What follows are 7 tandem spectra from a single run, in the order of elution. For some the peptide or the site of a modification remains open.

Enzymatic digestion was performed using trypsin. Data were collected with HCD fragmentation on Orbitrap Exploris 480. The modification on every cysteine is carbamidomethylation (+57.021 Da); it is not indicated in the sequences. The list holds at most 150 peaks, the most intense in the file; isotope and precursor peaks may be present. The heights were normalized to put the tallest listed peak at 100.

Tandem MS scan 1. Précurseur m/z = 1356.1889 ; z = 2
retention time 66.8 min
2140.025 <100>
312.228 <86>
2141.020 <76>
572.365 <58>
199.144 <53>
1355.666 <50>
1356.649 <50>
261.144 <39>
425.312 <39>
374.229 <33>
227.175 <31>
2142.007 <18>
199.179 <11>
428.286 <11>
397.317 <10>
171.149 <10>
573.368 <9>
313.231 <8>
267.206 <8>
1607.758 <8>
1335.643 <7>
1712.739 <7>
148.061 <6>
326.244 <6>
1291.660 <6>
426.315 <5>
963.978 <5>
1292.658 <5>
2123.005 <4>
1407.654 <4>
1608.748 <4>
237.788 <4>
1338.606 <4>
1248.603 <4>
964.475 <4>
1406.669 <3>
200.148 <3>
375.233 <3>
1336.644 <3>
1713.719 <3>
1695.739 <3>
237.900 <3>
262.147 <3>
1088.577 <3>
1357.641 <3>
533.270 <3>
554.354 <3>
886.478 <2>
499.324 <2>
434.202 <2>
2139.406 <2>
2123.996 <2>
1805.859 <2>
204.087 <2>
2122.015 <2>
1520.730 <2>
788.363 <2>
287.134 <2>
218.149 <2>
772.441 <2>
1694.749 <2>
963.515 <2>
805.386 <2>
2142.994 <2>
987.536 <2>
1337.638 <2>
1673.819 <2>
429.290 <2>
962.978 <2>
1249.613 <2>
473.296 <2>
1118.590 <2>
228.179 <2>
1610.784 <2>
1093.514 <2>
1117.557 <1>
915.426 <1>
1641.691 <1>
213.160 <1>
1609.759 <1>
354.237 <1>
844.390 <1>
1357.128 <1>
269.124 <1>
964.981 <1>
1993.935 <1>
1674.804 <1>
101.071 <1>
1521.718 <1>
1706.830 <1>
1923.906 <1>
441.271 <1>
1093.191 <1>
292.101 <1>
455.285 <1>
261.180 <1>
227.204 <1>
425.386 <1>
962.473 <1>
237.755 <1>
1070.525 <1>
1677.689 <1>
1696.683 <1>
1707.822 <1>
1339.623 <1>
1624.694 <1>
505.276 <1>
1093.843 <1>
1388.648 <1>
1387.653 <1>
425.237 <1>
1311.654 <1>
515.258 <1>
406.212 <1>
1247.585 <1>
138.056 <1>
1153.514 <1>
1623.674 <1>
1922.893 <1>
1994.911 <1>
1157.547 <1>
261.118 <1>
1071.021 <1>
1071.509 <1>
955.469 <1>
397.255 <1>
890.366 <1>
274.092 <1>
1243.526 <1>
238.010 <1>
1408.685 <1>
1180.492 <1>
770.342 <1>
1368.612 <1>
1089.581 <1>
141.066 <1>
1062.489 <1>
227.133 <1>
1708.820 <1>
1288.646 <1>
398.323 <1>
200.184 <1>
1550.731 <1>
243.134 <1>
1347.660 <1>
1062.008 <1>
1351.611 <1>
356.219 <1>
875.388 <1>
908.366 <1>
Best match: GTQFVSNASCTTNCLAPIAKVLNDK as its M+2 isotope
Confidence: 45%
Not ruled out: something unlisted (55%)
Annotated peaks: {"101.07": "Imm-Q", "141.07": "b2-H2O", "269.12": "b3-H2O", "287.13": "b3", "434.20": "b4", "505.28": "a5", "515.26": "b5-H2O", "533.27": "b5", "788.36": "b8-NH3", "805.39": "b8", "875.39": "b9-NH3", "1153.51": "b11", "1623.67": "b15-H2O", "1624.69": "b15-NH3", "1641.69": "b15", "1694.75": "b16-H2O", "1695.74": "b16-NH3", "1712.74": "b16", "1922.89": "b18", "1923.91": "b18 13C", "1993.94": "b19", "2122.02": "b20", "2123.01": "b20 13C", "2124.00": "b20 13C2"}

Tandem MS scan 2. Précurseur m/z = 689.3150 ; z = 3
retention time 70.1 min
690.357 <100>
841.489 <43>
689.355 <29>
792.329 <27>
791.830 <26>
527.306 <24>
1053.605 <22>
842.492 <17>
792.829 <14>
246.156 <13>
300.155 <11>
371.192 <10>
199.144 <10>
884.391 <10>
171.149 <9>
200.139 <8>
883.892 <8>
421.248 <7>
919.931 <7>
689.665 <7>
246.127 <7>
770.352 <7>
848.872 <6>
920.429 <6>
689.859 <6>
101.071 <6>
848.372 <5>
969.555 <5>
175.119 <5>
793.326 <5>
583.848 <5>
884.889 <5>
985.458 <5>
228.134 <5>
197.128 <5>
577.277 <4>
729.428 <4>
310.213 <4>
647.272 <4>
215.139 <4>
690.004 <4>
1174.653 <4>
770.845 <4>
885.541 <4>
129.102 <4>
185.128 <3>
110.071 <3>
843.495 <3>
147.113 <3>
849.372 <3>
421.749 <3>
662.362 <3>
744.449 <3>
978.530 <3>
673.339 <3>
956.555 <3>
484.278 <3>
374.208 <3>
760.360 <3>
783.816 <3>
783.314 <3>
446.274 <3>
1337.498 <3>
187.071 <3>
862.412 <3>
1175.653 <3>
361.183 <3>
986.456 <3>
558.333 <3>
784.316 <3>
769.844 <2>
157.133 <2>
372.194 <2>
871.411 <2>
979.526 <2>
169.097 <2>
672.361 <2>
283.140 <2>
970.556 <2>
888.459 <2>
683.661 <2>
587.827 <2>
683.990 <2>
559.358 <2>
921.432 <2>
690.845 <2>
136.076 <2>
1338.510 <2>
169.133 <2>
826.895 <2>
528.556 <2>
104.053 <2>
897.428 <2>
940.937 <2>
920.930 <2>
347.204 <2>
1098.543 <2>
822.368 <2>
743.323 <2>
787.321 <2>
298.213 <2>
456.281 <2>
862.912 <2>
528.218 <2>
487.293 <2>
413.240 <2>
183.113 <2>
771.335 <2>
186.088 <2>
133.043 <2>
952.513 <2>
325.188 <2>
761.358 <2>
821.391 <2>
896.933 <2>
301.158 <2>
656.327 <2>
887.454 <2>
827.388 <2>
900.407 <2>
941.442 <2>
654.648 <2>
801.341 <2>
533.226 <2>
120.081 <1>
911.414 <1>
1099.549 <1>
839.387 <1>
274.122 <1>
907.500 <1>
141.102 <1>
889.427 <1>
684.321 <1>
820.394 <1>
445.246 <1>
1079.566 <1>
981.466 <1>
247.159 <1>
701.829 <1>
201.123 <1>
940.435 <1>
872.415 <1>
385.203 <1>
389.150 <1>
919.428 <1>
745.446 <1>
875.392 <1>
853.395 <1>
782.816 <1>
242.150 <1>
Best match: ADIALPCATQNELNGDDAR plus a sodium ion in place of a proton (+21.982 Da), site not determined
Confidence: 90%
Annotated peaks: {"101.07": "Imm-Q", "133.04": "Imm-C(cam)", "175.12": "y1", "187.07": "b2", "246.16": "y2", "247.16": "y2 13C", "298.21": "int IAL", "300.16": "b3", "301.16": "b3 13C", "361.18": "y3", "371.19": "b4", "372.19": "b4 13C", "413.24": "int DIAL", "456.28": "a5", "484.28": "b5", "533.23": "y5", "647.27": "y6", "760.36": "y7", "761.36": "y7 13C", "783.31": "y14-NH3++", "783.82": "y14-NH3++ 13C", "784.32": "y14-NH3++ 13C2", "791.83": "y14++", "792.33": "y14++ 13C", "792.83": "y14++ 13C2", "793.33": "y14++ 13C3", "848.37": "y15++", "848.87": "y15++ 13C", "849.37": "y15++ 13C2", "883.89": "y16++", "884.39": "y16++ 13C", "884.89": "y16++ 13C2", "940.44": "y17++", "940.94": "y17++ 13C", "941.44": "y17++ 13C2"}

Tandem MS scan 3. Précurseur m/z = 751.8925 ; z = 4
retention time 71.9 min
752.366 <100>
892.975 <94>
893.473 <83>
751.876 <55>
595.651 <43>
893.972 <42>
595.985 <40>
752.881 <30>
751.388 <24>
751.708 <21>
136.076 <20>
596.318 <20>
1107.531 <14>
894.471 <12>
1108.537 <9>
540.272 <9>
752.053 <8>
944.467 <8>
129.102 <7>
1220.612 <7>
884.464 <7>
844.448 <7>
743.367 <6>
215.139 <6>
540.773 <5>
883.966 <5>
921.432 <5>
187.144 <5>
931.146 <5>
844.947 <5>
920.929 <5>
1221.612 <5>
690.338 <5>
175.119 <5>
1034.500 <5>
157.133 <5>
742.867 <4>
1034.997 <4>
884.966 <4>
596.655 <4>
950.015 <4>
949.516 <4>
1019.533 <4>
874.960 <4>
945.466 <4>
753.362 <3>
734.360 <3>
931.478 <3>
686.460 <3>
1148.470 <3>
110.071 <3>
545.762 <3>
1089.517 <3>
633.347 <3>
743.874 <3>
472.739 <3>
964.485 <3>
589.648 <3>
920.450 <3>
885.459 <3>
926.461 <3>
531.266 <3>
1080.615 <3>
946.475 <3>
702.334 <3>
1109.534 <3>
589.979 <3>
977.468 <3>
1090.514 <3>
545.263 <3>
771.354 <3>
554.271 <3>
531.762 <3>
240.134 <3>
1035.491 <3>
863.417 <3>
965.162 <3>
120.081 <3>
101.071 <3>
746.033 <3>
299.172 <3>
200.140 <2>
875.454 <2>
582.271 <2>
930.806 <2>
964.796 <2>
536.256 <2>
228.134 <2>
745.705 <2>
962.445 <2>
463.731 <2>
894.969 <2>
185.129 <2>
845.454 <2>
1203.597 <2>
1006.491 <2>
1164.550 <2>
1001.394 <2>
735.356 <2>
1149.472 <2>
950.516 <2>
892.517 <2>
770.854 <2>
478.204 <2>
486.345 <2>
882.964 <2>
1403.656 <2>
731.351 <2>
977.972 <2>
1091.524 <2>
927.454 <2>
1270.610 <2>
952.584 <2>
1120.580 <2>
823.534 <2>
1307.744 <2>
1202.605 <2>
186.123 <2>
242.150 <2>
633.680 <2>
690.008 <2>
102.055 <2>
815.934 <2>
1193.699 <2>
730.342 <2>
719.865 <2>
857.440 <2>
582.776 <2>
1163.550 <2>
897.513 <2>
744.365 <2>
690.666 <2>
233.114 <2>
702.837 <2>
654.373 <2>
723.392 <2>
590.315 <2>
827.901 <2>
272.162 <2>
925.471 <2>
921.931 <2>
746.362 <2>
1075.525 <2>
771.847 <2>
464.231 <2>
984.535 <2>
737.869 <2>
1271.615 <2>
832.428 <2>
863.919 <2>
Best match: LTN[+0.9840]GKEVNSYIPGEGHNLQEHSIVLVR
Confidence: 80%
Not ruled out: LTNGKEVN[+0.9840]SYIPGEGHNLQEHSIVLVR (15%)
Positional isomers that this scan does not fully resolve.
Annotated peaks, taking the likeliest candidate: {"101.07": "Imm-Q", "102.06": "Imm-E", "110.07": "Imm-H", "136.08": "Imm-Y", "175.12": "y1", "186.12": "int GK", "187.14": "a2", "200.14": "int NL-CO", "215.14": "b2", "228.13": "int NL", "242.15": "int LQ", "463.73": "b9-H2O++", "464.23": "b9-H2O++ 13C", "472.74": "b9++", "478.20": "int PGEGH", "486.35": "y4", "545.26": "b10-H2O++", "545.76": "b10-NH3++", "554.27": "b10++", "595.65": "y16+++", "595.99": "y16+++ 13C", "596.32": "y16+++ 13C2", "596.66": "y16+++ 13C3", "633.35": "y17+++", "633.68": "y17+++ 13C", "654.37": "y11++", "686.46": "y6", "743.37": "b14-H2O++", "743.87": "b14-H2O++ 13C", "815.93": "y14++", "844.45": "y15++", "844.95": "y15++ 13C", "845.45": "y15++ 13C2", "857.44": "b8", "883.97": "y16-H2O++", "884.46": "y16-NH3++", "884.97": "y16-NH3++ 13C", "892.98": "y16++", "893.47": "y16++ 13C", "893.97": "y16++ 13C2", "894.47": "y16++ 13C3", "926.46": "b9-H2O", "930.81": "y25+++", "931.15": "y25+++ 13C", "931.48": "y25+++ 13C2", "944.47": "b9", "945.47": "b9 13C", "946.48": "b9 13C2", "949.52": "y17++", "950.02": "y17++ 13C", "950.52": "y17++ 13C2", "964.49": "y26+++", "1080.62": "y9", "1089.52": "b10-H2O", "1090.51": "b10-H2O 13C", "1091.52": "b10-H2O 13C2", "1107.53": "b10", "1108.54": "b10 13C", "1109.53": "b10 13C2", "1193.70": "y10", "1202.61": "b11-H2O", "1203.60": "b11-NH3", "1220.61": "b11", "1221.61": "b11 13C", "1307.74": "y11"}

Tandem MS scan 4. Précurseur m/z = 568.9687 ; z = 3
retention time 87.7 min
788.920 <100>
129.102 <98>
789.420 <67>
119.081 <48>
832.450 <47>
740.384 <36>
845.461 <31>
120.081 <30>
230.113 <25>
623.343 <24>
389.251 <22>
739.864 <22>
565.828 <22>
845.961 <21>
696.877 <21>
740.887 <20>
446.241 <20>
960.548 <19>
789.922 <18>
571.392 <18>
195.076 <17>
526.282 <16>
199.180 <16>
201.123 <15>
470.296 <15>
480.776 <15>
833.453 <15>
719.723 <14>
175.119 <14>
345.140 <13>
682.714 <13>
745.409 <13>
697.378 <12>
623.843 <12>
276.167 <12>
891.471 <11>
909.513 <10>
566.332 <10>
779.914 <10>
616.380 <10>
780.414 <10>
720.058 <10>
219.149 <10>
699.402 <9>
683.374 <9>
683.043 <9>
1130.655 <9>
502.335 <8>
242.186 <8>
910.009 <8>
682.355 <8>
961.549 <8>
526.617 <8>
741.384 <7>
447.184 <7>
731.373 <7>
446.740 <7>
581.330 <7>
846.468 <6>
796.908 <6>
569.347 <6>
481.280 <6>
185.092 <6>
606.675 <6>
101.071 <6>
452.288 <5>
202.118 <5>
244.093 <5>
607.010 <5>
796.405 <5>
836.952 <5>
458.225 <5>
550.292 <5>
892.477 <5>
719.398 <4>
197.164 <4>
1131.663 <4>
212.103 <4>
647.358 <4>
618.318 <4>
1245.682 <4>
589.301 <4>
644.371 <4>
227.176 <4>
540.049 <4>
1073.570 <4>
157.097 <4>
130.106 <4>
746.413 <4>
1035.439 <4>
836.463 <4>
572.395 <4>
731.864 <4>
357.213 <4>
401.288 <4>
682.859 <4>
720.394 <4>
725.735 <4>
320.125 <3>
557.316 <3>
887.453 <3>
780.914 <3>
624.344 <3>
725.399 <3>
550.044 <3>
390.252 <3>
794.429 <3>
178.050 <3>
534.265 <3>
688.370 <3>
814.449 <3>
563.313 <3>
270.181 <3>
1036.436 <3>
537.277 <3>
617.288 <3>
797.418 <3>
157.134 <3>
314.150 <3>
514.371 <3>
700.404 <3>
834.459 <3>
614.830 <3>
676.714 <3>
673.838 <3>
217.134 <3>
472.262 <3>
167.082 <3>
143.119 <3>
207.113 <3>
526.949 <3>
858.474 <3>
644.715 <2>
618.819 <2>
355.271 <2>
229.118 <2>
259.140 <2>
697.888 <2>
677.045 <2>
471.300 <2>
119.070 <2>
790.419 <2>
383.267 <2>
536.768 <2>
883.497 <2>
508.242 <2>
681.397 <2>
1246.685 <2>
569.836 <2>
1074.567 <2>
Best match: LLDQGEAGDNVGLLLR with a sodium ion in place of a proton (+21.982 Da) (unlocalised)
Confidence: 40%
Not ruled out: something unlisted (60%)
Annotated peaks: {"101.07": "Imm-Q", "175.12": "y1", "199.18": "a2", "227.18": "b2", "401.29": "y3", "514.37": "y4", "571.39": "y5", "572.40": "y5 13C", "618.32": "y12++", "618.82": "y12++ 13C", "673.84": "y13-NH3++", "682.36": "y13++", "682.86": "y13++ 13C", "739.86": "y14++", "796.41": "y15++", "796.91": "y15++ 13C", "1035.44": "b10", "1036.44": "b10 13C"}

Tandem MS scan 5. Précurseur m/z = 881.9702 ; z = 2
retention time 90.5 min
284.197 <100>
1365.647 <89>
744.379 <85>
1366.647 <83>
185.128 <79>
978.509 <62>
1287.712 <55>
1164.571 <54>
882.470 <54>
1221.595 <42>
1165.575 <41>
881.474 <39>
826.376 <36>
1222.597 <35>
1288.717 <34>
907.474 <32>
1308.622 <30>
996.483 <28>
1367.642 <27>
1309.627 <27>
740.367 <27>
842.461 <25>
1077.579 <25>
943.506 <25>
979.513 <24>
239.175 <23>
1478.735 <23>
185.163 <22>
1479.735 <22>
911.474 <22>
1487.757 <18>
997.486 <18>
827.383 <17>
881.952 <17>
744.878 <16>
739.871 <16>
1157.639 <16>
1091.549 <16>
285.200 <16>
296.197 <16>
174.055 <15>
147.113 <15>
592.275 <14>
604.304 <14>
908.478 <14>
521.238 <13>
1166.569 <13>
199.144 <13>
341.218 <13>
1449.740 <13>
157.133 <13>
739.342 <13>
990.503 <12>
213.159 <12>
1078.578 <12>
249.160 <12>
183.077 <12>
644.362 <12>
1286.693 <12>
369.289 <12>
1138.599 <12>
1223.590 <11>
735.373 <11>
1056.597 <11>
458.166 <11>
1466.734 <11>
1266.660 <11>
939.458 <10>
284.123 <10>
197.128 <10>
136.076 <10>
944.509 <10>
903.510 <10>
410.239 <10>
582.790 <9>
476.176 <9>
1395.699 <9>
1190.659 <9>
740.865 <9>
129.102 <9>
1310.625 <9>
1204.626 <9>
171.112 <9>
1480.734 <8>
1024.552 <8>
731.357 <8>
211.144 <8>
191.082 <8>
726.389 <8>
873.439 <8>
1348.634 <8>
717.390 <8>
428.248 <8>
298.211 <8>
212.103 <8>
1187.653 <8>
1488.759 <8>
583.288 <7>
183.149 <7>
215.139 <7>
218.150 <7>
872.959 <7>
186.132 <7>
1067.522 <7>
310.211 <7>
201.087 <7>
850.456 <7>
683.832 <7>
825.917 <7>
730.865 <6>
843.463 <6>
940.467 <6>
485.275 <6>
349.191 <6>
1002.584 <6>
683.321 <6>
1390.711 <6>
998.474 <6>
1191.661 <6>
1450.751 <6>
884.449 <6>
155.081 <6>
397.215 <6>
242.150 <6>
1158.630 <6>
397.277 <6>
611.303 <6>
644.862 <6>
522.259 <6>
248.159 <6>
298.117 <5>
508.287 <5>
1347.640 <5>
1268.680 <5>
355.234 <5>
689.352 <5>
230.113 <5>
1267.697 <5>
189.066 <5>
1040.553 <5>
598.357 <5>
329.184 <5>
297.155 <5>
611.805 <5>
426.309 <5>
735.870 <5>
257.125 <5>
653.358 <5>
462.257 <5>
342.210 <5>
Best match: IAVIGSGPAGLSFAGDMAK as its M+1 isotope
Confidence: 99%
Intensity explained: 49%; Backbone bonds with an ion: 16 of 18
Annotated peaks: {"129.10": "y1-H2O", "147.11": "y1", "155.08": "int GP", "157.13": "a2", "171.11": "int AV", "185.13": "b2", "185.16": "int VI-CO", "186.13": "b2 13C", "213.16": "int VI", "218.15": "y2", "242.15": "int AGL", "284.20": "b3", "285.20": "b3 13C", "329.18": "int AGLS", "341.22": "int AVIG", "349.19": "y3", "369.29": "a4", "397.28": "b4", "521.24": "y5", "582.79": "y12++", "583.29": "y12++ 13C", "592.28": "y6", "598.36": "b7", "611.30": "y13++", "611.81": "y13++ 13C", "683.32": "y15++", "730.87": "y16-H2O++", "731.36": "y16-NH3++", "739.34": "y7", "739.87": "y16++", "740.37": "y16++ 13C", "740.87": "y16++ 13C2", "826.38": "y8", "827.38": "y8 13C", "872.96": "parent-NH3++", "939.46": "y9", "940.47": "y9 13C", "996.48": "y10", "997.49": "y10 13C", "1067.52": "y11", "1164.57": "y12", "1165.58": "y12 13C", "1166.57": "y12 13C2", "1221.60": "y13", "1222.60": "y13 13C", "1223.59": "y13 13C2", "1308.62": "y14", "1309.63": "y14 13C", "1310.63": "y14 13C2", "1347.64": "y15-H2O", "1348.63": "y15-NH3", "1365.65": "y15", "1366.65": "y15 13C", "1367.64": "y15 13C2", "1478.74": "y16", "1479.74": "y16 13C", "1480.73": "y16 13C2"}

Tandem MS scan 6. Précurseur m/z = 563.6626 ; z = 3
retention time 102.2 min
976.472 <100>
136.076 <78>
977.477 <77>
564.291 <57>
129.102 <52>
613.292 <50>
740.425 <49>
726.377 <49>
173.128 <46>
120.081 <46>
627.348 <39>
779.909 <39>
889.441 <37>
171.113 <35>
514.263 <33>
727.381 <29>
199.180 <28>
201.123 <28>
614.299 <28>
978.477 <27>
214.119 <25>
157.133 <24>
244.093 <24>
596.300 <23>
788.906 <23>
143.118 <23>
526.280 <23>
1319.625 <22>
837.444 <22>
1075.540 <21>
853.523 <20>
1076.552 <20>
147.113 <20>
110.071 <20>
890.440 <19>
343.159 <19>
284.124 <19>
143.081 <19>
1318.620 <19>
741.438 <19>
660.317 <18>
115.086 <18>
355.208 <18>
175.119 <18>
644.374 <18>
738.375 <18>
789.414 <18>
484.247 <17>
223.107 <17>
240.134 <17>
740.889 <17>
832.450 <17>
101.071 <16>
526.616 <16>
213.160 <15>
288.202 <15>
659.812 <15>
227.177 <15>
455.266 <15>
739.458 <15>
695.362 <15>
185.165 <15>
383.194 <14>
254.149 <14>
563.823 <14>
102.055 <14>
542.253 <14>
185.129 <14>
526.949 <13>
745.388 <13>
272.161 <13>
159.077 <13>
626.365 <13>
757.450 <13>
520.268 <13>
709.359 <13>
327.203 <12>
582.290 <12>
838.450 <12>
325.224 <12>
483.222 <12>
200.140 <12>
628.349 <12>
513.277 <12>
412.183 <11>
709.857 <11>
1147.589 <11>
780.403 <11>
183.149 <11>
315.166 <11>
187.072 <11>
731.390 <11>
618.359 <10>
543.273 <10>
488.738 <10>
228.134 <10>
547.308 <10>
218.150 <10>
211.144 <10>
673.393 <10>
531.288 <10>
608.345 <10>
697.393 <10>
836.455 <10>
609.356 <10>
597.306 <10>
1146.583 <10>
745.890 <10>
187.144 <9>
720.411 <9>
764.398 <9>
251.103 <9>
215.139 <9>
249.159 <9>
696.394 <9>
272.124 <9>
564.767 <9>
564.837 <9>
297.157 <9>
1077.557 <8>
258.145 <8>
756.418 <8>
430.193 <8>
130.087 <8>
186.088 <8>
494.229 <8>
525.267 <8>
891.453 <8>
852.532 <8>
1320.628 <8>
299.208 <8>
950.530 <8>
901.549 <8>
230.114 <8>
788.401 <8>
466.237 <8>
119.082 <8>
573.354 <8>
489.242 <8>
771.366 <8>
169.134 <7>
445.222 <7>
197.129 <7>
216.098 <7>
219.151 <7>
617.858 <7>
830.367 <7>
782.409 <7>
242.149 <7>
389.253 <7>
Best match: none found

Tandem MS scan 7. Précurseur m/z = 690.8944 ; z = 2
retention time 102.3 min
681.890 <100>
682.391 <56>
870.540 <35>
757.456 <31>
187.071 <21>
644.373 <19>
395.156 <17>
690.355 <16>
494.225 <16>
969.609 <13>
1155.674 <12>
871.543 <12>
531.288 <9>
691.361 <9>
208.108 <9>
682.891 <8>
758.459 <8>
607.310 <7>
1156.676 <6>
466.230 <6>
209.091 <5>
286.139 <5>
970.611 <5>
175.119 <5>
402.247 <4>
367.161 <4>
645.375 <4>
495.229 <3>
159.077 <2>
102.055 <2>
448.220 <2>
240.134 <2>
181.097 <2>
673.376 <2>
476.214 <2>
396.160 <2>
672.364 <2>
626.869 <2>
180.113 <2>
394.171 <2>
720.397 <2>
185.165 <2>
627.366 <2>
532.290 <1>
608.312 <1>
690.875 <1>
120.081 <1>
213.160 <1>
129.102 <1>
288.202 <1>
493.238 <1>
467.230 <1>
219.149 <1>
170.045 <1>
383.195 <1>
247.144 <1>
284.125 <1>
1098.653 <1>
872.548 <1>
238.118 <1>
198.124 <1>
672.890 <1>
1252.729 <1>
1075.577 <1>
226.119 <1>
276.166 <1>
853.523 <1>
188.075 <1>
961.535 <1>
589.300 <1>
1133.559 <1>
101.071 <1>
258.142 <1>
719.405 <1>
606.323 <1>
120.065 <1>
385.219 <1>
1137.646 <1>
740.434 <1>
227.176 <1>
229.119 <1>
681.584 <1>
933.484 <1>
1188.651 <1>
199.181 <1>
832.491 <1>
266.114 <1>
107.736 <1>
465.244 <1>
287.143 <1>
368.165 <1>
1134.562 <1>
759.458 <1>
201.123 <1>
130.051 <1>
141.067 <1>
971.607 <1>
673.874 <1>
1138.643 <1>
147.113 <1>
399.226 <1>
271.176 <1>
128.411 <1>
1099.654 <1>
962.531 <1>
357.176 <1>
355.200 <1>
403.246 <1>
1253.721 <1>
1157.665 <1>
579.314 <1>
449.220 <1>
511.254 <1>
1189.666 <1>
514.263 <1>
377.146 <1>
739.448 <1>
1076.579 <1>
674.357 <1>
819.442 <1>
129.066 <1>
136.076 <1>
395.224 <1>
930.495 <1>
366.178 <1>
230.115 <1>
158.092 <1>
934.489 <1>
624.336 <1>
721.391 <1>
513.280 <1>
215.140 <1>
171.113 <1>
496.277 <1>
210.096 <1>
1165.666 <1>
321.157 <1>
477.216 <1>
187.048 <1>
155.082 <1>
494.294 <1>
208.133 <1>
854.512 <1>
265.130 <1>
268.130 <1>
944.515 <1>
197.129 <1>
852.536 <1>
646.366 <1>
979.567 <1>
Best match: QPGEVLLLENLR
Confidence: 99%
Intensity explained: 84%; Backbone bonds with an ion: 11 of 11
Annotated peaks: {"101.07": "a1", "102.06": "Imm-E", "155.08": "int PG", "158.09": "y1-NH3", "159.08": "int GE-CO", "175.12": "y1", "185.17": "int VL-CO", "187.07": "int GE", "188.08": "int GE 13C", "198.12": "a2", "199.18": "int LL-CO", "201.12": "int EV-CO", "208.11": "b2-H2O", "209.09": "b2-NH3", "210.10": "b2-NH3 13C", "213.16": "int VL", "226.12": "b2", "227.18": "int LL", "229.12": "int EV", "265.13": "b3-H2O", "266.11": "b3-NH3", "268.13": "int GEV-H2O", "271.18": "y2-NH3", "284.13": "int PGE", "286.14": "int GEV", "287.14": "int GEV 13C", "288.20": "y2", "357.18": "int LEN", "383.20": "int PGEV", "385.22": "y3-NH3", "394.17": "b4-H2O", "395.16": "b4-NH3", "396.16": "b4-NH3 13C", "399.23": "int GEVL", "402.25": "y3", "403.25": "y3 13C", "493.24": "b5-H2O", "494.23": "b5-NH3", "495.23": "b5-NH3 13C", "496.28": "int PGEVL", "511.25": "b5", "513.28": "y4-H2O", "514.26": "y4-NH3", "531.29": "y4", "532.29": "y4 13C", "606.32": "b6-H2O", "607.31": "b6-NH3", "608.31": "b6-NH3 13C", "624.34": "b6", "626.87": "y11++", "627.37": "y11++ 13C", "644.37": "y5", "645.38": "y5 13C", "681.89": "parent-H2O++", "682.39": "parent-H2O++ 13C", "682.89": "parent-H2O++ 13C2", "719.41": "b7-H2O", "720.40": "b7-NH3", "739.45": "y6-H2O", "740.43": "y6-NH3", "757.46": "y6", "758.46": "y6 13C", "759.46": "y6 13C2", "832.49": "b8-H2O", "852.54": "y7-H2O", "870.54": "y7", "871.54": "y7 13C", "872.55": "y7 13C2", "961.54": "b9-H2O", "962.53": "b9-H2O 13C", "969.61": "y8", "970.61": "y8 13C", "971.61": "y8 13C2", "1075.58": "b10-H2O", "1076.58": "b10-H2O 13C", "1098.65": "y9", "1099.65": "y9 13C", "1155.67": "y10", "1156.68": "y10 13C", "1252.73": "y11"}